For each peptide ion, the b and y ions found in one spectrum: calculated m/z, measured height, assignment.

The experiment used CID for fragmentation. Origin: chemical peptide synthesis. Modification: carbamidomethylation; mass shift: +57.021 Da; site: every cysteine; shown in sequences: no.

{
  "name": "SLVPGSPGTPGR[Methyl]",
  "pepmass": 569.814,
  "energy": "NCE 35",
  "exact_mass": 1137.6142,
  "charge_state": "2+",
  "ions": {"201.123": [4, "b2"], "300.192": [7, "b3"], "343.209": [3, "y3"], "420.222": [100, "y9²⁺"], "469.756": [10, "y10²⁺"], "541.298": [12, "b6"], "598.331": [7, "y6"], "796.420": [1, "b9"], "839.437": [26, "y9"]}
}

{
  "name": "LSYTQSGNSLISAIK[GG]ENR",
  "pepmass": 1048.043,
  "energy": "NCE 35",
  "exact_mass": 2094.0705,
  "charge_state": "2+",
  "ions": {"418.204": [8, "y3"], "465.234": [2, "b4"], "593.293": [3, "b5"], "660.342": [51, "y4"], "680.325": [2, "b6"], "737.346": [1, "b7"], "751.900": [1, "y13²⁺"], "773.426": [23, "y5"], "815.929": [6, "y14²⁺"], "844.464": [23, "y6"], "851.389": [4, "b8"], "866.453": [6, "y15²⁺"], "903.965": [2, "b16²⁺"], "931.496": [100, "y7"], "938.421": [4, "b9"], "947.984": [9, "y16²⁺"], "960.987": [1, "b17²⁺"], "991.500": [19, "y17²⁺"], "1051.505": [1, "b10"], "1157.664": [15, "y9"], "1164.589": [9, "b11"], "1244.696": [17, "y10"], "1251.622": [2, "b12"], "1322.659": [3, "b13"], "1358.739": [8, "y11"], "1415.760": [18, "y12"], "1435.743": [5, "b14"], "1502.792": [23, "y13"], "1630.851": [3, "y14"], "1677.881": [6, "b15"], "1806.923": [3, "b16"], "1920.966": [2, "b17"]}
}

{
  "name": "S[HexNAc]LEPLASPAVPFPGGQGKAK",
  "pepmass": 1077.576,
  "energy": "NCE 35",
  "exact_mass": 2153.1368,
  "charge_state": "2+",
  "ions": {"403.266": [2, "y4"], "493.775": [1, "y10²⁺"], "533.245": [2, "b3"], "627.354": [2, "y13²⁺"], "645.368": [2, "y7"], "670.870": [3, "y14²⁺"], "706.388": [3, "y15²⁺"], "742.421": [26, "y8"], "743.382": [13, "b5"], "811.457": [93, "y17²⁺"], "875.978": [17, "y18²⁺"], "889.489": [2, "y9"], "986.542": [100, "y10"], "1004.523": [2, "b19²⁺"], "1085.610": [8, "y11"], "1156.647": [3, "y12"], "1168.610": [1, "b10"], "1253.700": [63, "y13"], "1340.732": [36, "y14"], "1411.769": [9, "y15"], "1412.731": [11, "b12"], "1621.906": [10, "y17"], "1623.826": [3, "b15"]}
}

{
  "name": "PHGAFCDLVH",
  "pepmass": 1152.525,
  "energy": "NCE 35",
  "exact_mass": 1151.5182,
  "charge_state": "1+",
  "ions": {"510.246": [2, "b5"], "643.287": [1, "y5"], "670.277": [3, "b6"], "785.304": [11, "b7"], "790.355": [2, "y6"], "898.388": [23, "b8"], "918.414": [24, "y8"], "997.456": [100, "b9"], "1055.473": [4, "y9"]}
}

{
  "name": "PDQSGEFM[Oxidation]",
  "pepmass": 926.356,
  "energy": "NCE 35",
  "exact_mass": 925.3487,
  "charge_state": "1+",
  "ions": {"313.122": [9, "y2"], "341.146": [16, "b3"], "428.178": [10, "b4"], "485.199": [5, "b5"], "499.186": [7, "y4"], "586.218": [19, "y5"], "614.242": [56, "b6"], "714.276": [15, "y6"], "761.310": [100, "b7"], "829.303": [5, "y7"]}
}

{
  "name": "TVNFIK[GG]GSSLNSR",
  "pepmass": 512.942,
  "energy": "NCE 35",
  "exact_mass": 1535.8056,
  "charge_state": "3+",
  "ions": {"201.123": [16, "b2"], "262.151": [3, "y2"], "315.166": [3, "b3"], "332.175": [1, "y6²⁺"], "360.685": [2, "y7²⁺"], "376.194": [8, "y3"], "409.232": [4, "b6²⁺"], "437.743": [2, "b7²⁺"], "462.235": [7, "b4"], "481.259": [15, "b8²⁺"], "489.278": [9, "y4"], "538.296": [19, "y9²⁺"], "575.319": [7, "b5"], "576.310": [11, "y5"], "581.317": [1, "b10²⁺"], "611.831": [9, "y10²⁺"], "638.338": [2, "b11²⁺"], "663.342": [4, "y6"], "668.852": [100, "y11²⁺"], "718.386": [2, "y12²⁺"], "720.363": [12, "y7"], "817.457": [1, "b6"], "874.478": [1, "b7"], "962.501": [1, "y8"]}
}

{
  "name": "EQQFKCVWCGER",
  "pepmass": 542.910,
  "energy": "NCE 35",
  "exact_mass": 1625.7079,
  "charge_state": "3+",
  "ions": {"175.119": [2, "y1"], "258.108": [3, "b2"], "261.110": [11, "y4²⁺"], "304.162": [2, "y2"], "331.169": [3, "b5²⁺"], "354.150": [39, "y5²⁺"], "361.183": [48, "y3"], "386.167": [1, "b3"], "403.684": [4, "y6²⁺"], "411.184": [2, "b6²⁺"], "460.718": [5, "b7²⁺"], "483.700": [11, "y7²⁺"], "521.214": [100, "y4"], "533.235": [16, "b4"], "547.747": [15, "y8²⁺"], "553.758": [7, "b8²⁺"], "621.281": [62, "y9²⁺"], "633.773": [5, "b9²⁺"], "685.311": [45, "y10²⁺"], "707.293": [91, "y5"], "749.340": [3, "y11²⁺"], "806.361": [8, "y6"], "821.361": [1, "b6"], "920.429": [4, "b7"], "966.392": [6, "y7"]}
}